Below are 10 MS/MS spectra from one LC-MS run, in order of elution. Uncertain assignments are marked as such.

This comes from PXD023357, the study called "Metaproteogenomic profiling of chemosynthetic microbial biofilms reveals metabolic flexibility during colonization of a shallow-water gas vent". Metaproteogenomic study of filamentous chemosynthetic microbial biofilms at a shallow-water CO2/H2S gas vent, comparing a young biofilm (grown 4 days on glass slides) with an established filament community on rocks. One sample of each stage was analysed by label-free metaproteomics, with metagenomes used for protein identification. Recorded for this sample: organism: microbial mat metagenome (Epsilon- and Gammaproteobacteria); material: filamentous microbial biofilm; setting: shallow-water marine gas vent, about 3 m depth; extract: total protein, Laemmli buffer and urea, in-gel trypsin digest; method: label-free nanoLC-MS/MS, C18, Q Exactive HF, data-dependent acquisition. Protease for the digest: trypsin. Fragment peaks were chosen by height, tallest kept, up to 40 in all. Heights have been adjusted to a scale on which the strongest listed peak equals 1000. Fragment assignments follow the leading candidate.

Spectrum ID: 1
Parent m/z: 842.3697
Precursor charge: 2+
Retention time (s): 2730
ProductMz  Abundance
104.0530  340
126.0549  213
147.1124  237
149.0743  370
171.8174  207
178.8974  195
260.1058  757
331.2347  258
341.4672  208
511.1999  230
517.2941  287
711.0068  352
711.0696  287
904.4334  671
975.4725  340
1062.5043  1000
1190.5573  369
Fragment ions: 147.1124 is y1+, 331.2347 is y3+, 517.2941 is y5+, 904.4334 is y9+, 975.4725 is y10+, 1062.5043 is y11+, 1190.5573 is y12+, 260.1058 is b2+, 104.0530 is imm. M
Likeliest peptide: MQSM[Oxidation]QSASDNAGELAK
ID confidence: firm
Explained intensity: 67%
Order taken from the database: M1-Q2, S3-M4, S8-A11, G12-E13, L14-A15

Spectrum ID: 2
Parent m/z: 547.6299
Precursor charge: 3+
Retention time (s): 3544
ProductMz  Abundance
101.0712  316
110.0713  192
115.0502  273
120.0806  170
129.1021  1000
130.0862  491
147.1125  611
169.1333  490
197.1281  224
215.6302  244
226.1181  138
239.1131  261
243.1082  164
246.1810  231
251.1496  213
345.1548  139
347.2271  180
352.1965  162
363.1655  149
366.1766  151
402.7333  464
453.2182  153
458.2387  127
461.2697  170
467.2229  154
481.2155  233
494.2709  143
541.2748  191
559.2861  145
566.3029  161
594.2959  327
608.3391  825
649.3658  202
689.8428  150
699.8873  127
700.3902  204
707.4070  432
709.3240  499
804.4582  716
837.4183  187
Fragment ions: 147.1125 is y1+, 246.1810 is y2+, 347.2271 is y3+, 461.2697 is y4+, 608.3391 is y5+, 707.4070 is y6+, 804.4582 is y7+, 402.7333 is y7++, 649.3658 is y11++, 699.8873 is y12++, 115.0502 is b2+, 243.1082 is b3+, 481.2155 is b5+, 594.2959 is b6+, 709.3240 is b7+, 837.4183 is b8+, 129.1021 is y1-H2O+, 130.0862 is y1-NH3+, 689.8428 is b13-NH3++, 453.2182 is a5+, 566.3029 is a6+, 169.1333 is internal PV-CO, 197.1281 is internal PV, 239.1131 is internal TH, 251.1496 is internal HL, 345.1548 is internal FNT-H2O, 352.1965 is internal THL, 363.1655 is internal FNT, 366.1766 is internal HLD, 458.2387 is internal PVFN, 467.2229 is internal THLD, 494.2709 is internal HLDK, 559.2861 is internal PVFNT, 101.0712 is imm. Q, 110.0713 is imm. H, 120.0806 is imm. F, 700.3902 is y12++ isotope
Likeliest peptide: GGQTHLDKPVFNTVK
ID confidence: firm
Explained intensity: 95%
Order taken from the database: none

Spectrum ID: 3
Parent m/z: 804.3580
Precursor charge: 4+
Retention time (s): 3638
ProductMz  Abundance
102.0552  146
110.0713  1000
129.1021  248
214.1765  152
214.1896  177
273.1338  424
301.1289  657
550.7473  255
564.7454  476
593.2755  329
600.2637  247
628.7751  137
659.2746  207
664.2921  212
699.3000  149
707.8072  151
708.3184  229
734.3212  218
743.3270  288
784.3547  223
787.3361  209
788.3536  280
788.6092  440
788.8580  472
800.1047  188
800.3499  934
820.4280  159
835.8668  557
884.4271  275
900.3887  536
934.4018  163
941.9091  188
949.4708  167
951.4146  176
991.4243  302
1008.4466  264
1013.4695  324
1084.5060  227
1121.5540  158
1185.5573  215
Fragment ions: 1008.4466 is y19++, 301.1289 is b2+, 659.2746 is b6+, 787.3361 is b7+, 934.4018 is b8+, 991.4243 is b9+, 564.7454 is b10++, 600.2637 is b11++, 628.7751 is b12++, 664.2921 is b13++, 707.8072 is b14++, 743.3270 is b15++, 800.3499 is b16++, 129.1021 is y1-H2O+, 699.3000 is b14-NH3++, 734.3212 is b15-H2O++, 273.1338 is a2+, 800.1047 is p-NH3++++, 102.0552 is imm. E, 110.0713 is imm. H
Likeliest peptide: HYDSGVQFGHAGASANSETETAEYKNNAMK
ID confidence: good
Explained intensity: 54%
Order taken from the database: H1-Y2, D3-V6, S17-K30

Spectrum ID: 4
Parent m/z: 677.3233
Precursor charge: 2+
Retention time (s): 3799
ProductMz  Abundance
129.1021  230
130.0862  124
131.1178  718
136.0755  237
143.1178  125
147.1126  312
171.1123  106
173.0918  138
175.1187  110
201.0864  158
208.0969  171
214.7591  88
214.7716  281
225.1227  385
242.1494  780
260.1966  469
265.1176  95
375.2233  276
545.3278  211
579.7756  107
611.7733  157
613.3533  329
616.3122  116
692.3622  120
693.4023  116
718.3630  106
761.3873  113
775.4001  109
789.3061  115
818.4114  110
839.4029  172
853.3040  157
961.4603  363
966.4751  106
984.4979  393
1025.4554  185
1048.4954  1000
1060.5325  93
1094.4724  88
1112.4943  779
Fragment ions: 147.1126 is y1+, 260.1966 is y2+, 375.2233 is y3+, 545.3278 is y5+, 692.3622 is y6+, 839.4029 is y7+, 1025.4554 is y9+, 1112.4943 is y10+, 242.1494 is b2+, 129.1021 is y1-H2O+, 130.0862 is y1-NH3+, 775.4001 is y7-CH4SO+, 961.4603 is y9-CH4SO+, 1048.4954 is y10-CH4SO+, 611.7733 is y11-H2O++, 225.1227 is b2-NH3+, 143.1178 is internal GL-CO, 171.1123 is internal GL
Likeliest peptide: LQSGEM[Oxidation]M[Oxidation]GLDLK
ID confidence: firm
Explained intensity: 60%
Order taken from the database: L1-Q2, G4-E5, G8-L9

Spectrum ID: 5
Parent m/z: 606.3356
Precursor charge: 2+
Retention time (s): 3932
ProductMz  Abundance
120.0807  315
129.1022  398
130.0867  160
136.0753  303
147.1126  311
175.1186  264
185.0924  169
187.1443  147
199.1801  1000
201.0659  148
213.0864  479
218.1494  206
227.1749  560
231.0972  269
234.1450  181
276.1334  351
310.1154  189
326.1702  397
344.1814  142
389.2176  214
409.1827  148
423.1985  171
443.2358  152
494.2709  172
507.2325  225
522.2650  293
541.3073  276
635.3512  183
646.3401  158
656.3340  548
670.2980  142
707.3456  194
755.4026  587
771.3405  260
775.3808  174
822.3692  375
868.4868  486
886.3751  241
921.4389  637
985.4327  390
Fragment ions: 147.1126 is y1+, 234.1450 is y2+, 541.3073 is y5+, 656.3340 is y6+, 755.4026 is y7+, 868.4868 is y8+, 231.0972 is b2+, 344.1814 is b3+, 129.1022 is y1-H2O+, 130.0867 is y1-NH3+, 213.0864 is b2-H2O+, 326.1702 is b3-H2O+, 310.1154 is internal DGH, 409.1827 is internal VDGH, 423.1985 is internal DGHI
Likeliest peptide: ETILVDGHISK
ID confidence: firm
Explained intensity: 39%
Order taken from the database: E1-T2, G7-I9

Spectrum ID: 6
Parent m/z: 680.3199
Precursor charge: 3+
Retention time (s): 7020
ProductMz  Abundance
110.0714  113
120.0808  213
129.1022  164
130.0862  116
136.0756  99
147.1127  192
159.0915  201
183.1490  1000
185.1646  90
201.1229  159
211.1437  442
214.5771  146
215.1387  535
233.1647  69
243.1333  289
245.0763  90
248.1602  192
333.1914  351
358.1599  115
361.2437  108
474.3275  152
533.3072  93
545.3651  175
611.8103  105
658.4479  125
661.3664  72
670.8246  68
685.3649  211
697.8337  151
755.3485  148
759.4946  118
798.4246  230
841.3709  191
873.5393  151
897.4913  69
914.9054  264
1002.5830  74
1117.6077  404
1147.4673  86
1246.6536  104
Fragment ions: none
Likeliest peptide: unknown

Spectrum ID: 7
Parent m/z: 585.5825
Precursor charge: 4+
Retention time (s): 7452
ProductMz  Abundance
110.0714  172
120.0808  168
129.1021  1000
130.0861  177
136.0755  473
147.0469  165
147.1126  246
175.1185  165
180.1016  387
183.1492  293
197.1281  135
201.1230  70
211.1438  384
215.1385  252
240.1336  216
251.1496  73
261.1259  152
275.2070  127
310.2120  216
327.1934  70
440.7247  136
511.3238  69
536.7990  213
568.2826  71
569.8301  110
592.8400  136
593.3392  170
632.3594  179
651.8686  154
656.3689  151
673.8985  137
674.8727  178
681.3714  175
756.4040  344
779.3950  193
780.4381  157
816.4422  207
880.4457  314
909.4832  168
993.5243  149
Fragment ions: 147.1126 is y1+, 275.2070 is y2+, 632.3594 is y5+, 779.3950 is y6+, 880.4457 is y7+, 440.7247 is y7++, 993.5243 is y8+, 651.8686 is y11++, 261.1259 is b2+, 681.3714 is b6+, 780.4381 is b7+, 909.4832 is b8+, 673.8985 is b12++, 129.1021 is y1-H2O+, 130.0861 is y1-NH3+, 816.4422 is y7-CH4SO+, 197.1281 is b2-CH4SO+, 310.2120 is b3-CH4SO+, 110.0714 is imm. H
Likeliest peptide: LM[Oxidation]IHGLVEKPIVLTM[Oxidation]DELKK
ID confidence: firm
Explained intensity: 50%
Order taken from the database: L1-M2, I3-L6, P10-V12, D16-L18

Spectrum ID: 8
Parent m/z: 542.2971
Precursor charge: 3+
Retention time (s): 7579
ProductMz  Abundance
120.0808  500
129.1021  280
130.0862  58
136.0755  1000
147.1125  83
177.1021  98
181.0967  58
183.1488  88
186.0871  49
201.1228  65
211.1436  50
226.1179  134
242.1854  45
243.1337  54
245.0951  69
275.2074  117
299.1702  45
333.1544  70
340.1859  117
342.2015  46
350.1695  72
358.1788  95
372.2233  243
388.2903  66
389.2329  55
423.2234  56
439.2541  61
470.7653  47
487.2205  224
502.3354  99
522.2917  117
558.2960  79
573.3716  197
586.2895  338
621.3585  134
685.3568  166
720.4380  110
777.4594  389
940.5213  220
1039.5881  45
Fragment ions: 147.1125 is y1+, 275.2074 is y2+, 388.2903 is y3+, 502.3354 is y4+, 573.3716 is y5+, 720.4380 is y6+, 777.4594 is y7+, 389.2329 is y7++, 940.5213 is y8+, 470.7653 is y8++, 1039.5881 is y9+, 245.0951 is b2+, 358.1788 is b3+, 487.2205 is b4+, 586.2895 is b5+, 685.3568 is b6+, 129.1021 is y1-H2O+, 130.0862 is y1-NH3+, 181.0967 is b2-CH4SO+, 423.2234 is b4-CH4SO+, 522.2917 is b5-CH4SO+, 621.3585 is b6-CH4SO+, 558.2960 is a5+, 183.1488 is internal PL-CO, 186.0871 is internal AN, 211.1436 is internal PL, 242.1854 is internal LK, 243.1337 is internal LE, 299.1702 is internal ANL, 333.1544 is internal FAN, 340.1859 is internal PLE, 342.2015 is internal LEV, 439.2541 is internal PLEV, 120.0808 is imm. F, 136.0755 is imm. Y
Likeliest peptide: M[Oxidation]PLEVVYGFANLKK
ID confidence: tentative
Other candidates: M[Oxidation]PIEVVYGFANLKK, tentative
The I/L forms fit the peaks equally well.

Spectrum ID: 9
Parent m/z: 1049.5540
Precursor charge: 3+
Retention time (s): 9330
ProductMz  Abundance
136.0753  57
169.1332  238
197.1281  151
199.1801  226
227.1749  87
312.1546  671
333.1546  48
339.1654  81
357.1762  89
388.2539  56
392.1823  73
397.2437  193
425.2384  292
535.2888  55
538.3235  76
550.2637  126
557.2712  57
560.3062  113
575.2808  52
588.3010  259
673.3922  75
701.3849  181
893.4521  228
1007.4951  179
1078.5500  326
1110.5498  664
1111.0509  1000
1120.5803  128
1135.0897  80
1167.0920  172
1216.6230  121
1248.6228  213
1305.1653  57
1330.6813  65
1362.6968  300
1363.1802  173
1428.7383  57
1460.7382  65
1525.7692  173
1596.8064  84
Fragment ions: 388.2539 is y3+, 535.2888 is y4+, 1110.5498 is y19++, 1167.0920 is y20++, 1248.6228 is y21++, 1305.1653 is y22++, 1460.7382 is y25++, 227.1749 is b2+, 538.3235 is b5+, 1078.5500 is y19-CH4SO++, 1135.0897 is y20-CH4SO++, 1216.6230 is y21-CH4SO++, 1428.7383 is y25-CH4SO++, 199.1801 is a2+, 312.1546 is internal PVD, 392.1823 is internal DIY, 425.2384 is internal IPVD, 588.3010 is internal PVDIY, 701.3849 is internal PVDIYL, 136.0753 is imm. Y, 1111.0509 is y19++ isotope
Likeliest peptide: IIPVDIYLPGC[Carbamidomethyl]APRPETLQYALMM[Oxidation]LQK
ID confidence: good
Explained intensity: 65%
Order taken from the database: P3-D5, P9-M23, L25-K27
Likely co-fragmented peptide: ELNFAYLEINPFVMQGSK/2 at m/z 1050.53, with 357.1762 is b3+, 550.2637 is y5+, 575.2808 is b5+, 893.4521 is y8+, 1007.4951 is y9+, 1120.5803 is y10+, 1362.6968 is y12+, 1525.7692 is y13+, 1596.8064 is y14+

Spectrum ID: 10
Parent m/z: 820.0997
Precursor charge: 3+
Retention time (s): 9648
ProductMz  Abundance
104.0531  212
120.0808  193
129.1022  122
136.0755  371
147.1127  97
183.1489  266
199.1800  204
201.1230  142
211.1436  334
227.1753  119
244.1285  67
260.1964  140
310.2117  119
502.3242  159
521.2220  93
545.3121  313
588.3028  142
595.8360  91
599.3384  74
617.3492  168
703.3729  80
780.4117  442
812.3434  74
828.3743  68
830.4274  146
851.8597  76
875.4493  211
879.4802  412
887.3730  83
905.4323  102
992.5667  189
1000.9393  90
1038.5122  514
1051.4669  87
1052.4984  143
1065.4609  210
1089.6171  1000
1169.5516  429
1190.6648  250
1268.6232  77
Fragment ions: 147.1127 is y1+, 260.1964 is y2+, 502.3242 is y4+, 617.3492 is y5+, 780.4117 is y6+, 879.4802 is y7+, 992.5667 is y8+, 1089.6171 is y9+, 545.3121 is y9++, 1190.6648 is y10+, 595.8360 is y10++, 227.1753 is b2+, 599.3384 is b5+, 875.4493 is b7+, 1038.5122 is b8+, 1169.5516 is b9+, 1268.6232 is b10+, 129.1022 is y1-H2O+, 199.1800 is a2+, 183.1489 is internal PL-CO, 201.1230 is internal VT, 211.1436 is internal PL, 244.1285 is internal DK, 310.2117 is internal PLV, 521.2220 is internal YDLE, 588.3028 is internal PLVYD, 104.0531 is imm. M, 120.0808 is imm. F, 136.0755 is imm. Y
Likeliest peptide: LLDKEFEYMVTPLVYDLELK
ID confidence: firm
Explained intensity: 86%
Order taken from the database: D3-E5, F6-E7, L17-E18